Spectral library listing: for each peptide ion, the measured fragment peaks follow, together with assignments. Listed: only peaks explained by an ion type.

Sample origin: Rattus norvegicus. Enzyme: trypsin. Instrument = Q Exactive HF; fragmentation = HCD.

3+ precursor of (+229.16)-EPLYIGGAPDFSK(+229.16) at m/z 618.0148
120.08,100 "imm. F"; 136.08,13 "imm. Y"; 228.14,7 "internal IGG"; 230.17,42 "tag ion"; 359.21,8 "b1"; 376.27,61 "y1"; 411.73,10 "y5^2+"; 463.31,24 "y2"; 541.36,5 "a3"; 569.35,53 "b3";
610.38,27 "y3"; 725.41,17 "y4"; 732.41,47 "b4"; 822.46,37 "y5"; 933.48,7 "y7-17"; 959.55,13 "b7"; 1030.59,10 "b8"
Reliability: 0.99

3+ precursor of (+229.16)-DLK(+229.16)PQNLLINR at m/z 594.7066
101.07,10 "imm. Q"; 112.09,10 "imm. R-17"; 175.12,48 "y1"; 230.17,100 "tag ion"; 272.14,9 "y2-17"; 345.20,21 "b1"; 408.27,43 "b3^2+"; 430.29,7 "a2"; 458.28,57 "b2"; 520.83,10 "b5^2+";
577.85,25 "b6^2+"; 588.70,7 "precursor-18^3+"; 589.03,39 "precursor-17^3+"; 634.39,34 "b7^2+"; 690.94,32 "b8^2+"; 719.46,24 "y10^2+"; 742.46,7 "y6"; 804.50,21 "b10^2+"; 967.57,28 "y8"
Reliability: 0.99